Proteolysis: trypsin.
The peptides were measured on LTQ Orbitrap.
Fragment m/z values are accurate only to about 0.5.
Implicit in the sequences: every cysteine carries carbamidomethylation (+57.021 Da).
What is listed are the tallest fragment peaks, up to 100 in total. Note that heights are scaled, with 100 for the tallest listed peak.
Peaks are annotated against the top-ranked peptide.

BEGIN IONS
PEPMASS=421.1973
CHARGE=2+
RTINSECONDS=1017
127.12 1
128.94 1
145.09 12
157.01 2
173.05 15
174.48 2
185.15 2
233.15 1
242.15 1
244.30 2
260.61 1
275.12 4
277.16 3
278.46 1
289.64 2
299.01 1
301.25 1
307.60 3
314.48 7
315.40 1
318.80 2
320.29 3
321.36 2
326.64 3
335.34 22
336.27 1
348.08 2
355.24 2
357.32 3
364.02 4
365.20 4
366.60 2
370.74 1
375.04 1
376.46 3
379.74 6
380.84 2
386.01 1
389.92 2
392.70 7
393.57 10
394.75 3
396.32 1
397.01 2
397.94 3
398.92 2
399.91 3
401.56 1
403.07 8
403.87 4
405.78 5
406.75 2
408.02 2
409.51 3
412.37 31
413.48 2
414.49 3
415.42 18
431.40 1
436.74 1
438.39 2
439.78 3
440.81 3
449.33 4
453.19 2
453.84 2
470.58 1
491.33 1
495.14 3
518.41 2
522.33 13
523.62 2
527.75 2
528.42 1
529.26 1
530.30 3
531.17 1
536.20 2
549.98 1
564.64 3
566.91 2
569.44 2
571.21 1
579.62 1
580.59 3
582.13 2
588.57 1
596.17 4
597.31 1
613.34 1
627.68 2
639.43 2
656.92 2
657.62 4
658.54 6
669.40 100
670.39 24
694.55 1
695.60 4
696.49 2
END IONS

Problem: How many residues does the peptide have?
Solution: 7 residues.

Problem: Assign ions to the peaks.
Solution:
m/z 145.09: a2
m/z 173.05: b2
m/z 320.29: b3
m/z 335.34: y5^2
m/z 412.37: prec-H2O^2
m/z 449.33: b4
m/z 522.33: y4
m/z 669.40: y5
m/z 670.39: y5 M+1

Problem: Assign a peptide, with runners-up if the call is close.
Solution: TAFESMR
Confidence: strong
Alternatives: none found